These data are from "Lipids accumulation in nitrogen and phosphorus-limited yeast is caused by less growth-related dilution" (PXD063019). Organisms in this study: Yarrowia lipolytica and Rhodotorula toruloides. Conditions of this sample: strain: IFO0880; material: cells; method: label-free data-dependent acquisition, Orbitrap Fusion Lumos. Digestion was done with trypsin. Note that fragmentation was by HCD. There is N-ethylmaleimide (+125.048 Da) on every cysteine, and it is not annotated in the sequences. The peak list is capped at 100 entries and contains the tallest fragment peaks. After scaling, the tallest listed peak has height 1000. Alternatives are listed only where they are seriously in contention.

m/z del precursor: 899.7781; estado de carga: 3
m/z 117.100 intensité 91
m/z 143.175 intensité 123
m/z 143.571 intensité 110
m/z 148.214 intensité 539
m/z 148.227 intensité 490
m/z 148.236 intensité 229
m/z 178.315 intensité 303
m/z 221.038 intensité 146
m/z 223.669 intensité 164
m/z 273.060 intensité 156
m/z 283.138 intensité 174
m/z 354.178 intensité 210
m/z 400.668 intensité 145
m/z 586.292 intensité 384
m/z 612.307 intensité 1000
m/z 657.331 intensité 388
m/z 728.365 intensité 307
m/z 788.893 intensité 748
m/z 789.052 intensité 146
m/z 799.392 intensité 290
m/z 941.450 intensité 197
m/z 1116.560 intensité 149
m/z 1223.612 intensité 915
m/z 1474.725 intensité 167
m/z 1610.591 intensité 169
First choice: YSESVISVQQPGAGAPGAGAAAAAGGPEAR, uncertain
Neutral mass: 2696.312 Da
Annotation:
612.307	y15 2+
1223.612	y15
788.893	y20 2+
657.331	y7
586.292	y6
728.365	y8
354.178	internal-QQP
283.138	internal-QPG
1474.725	b15